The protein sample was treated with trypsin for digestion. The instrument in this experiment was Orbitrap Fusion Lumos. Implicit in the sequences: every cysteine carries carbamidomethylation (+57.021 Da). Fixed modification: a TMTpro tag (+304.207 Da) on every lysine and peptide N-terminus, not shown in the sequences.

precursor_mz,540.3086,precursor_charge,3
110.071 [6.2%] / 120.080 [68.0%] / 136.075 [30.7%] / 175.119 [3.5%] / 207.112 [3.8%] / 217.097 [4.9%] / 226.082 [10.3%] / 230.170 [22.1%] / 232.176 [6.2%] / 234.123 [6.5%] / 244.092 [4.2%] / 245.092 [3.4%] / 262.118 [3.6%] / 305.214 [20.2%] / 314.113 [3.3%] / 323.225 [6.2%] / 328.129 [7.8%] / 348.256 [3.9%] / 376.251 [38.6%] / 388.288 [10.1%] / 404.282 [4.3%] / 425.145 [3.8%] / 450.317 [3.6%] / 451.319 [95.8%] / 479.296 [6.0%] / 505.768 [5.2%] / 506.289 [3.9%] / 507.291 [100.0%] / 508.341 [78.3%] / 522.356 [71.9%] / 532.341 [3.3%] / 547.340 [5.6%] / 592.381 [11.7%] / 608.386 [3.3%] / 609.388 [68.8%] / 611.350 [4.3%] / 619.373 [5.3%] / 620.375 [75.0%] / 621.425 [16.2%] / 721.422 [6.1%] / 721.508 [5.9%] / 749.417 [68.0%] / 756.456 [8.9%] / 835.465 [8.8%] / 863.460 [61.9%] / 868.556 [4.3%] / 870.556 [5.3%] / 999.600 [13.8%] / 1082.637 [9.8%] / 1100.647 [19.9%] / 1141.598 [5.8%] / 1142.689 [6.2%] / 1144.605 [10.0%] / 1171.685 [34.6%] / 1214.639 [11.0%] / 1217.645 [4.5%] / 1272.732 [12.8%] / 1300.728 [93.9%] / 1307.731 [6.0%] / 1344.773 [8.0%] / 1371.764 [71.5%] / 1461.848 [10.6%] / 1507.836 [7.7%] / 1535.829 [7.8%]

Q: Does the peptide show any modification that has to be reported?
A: Modifications to report: none.

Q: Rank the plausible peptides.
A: AMIENFSAK [very high]

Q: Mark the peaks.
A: 507.291 is b2 | 451.319 is y1 | 620.375 is b3 | 522.356 is y2 | 609.388 is y3 | 120.080 is Imm-F | 749.417 is b4 | 863.460 is b5 | 376.251 is b1 | 305.214 is intact tag | 592.381 is a3 | 226.082 is int. EN-H2O | 756.456 is y4 | 835.465 is a5 | 234.123 is int. NF-CO | 721.422 is a4 | 479.296 is a2 | 244.092 is int. EN | 348.256 is a1 | 262.118 is int. NF

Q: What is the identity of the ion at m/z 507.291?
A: Assignment for m/z 507.291: b2, i.e. the first 2 residues (AM), charge 1+.

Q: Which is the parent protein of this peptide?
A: N-terminal amino-acid N(alpha)-acetyltransferase NatA (Naa12, Q9CQX6), residues 97 to 105; the same sequence is also encoded elsewhere (other genes: 1).

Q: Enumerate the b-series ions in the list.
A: b1, b2, b3, b4 and b5.

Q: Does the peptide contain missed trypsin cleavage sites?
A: No.